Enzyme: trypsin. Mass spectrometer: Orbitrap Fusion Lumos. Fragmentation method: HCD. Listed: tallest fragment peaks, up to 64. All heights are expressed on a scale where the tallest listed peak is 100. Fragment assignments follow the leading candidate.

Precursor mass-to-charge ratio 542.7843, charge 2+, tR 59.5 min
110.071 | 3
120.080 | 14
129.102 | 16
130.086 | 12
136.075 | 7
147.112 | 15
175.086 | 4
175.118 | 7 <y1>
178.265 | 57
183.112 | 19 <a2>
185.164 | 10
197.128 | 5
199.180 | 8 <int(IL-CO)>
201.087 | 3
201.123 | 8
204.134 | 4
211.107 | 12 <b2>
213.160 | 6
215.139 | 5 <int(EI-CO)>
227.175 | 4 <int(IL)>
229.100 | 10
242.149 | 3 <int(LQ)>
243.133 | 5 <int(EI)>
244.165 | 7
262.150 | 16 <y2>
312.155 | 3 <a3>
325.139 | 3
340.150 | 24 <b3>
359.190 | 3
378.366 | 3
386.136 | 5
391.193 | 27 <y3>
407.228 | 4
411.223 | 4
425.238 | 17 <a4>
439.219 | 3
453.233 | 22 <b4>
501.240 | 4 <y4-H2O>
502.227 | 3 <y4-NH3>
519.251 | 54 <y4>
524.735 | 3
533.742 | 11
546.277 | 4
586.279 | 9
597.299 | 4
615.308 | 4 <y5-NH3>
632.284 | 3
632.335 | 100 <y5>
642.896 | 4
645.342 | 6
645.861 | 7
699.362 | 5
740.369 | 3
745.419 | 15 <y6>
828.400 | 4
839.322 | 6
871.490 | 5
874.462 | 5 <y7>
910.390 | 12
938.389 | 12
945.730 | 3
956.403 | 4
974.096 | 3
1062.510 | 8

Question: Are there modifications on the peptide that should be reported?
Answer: Yes, namely cyclisation to pyroglutamate on the N-terminus.

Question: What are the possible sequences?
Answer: (-17.03)-QVEILQESR, 99%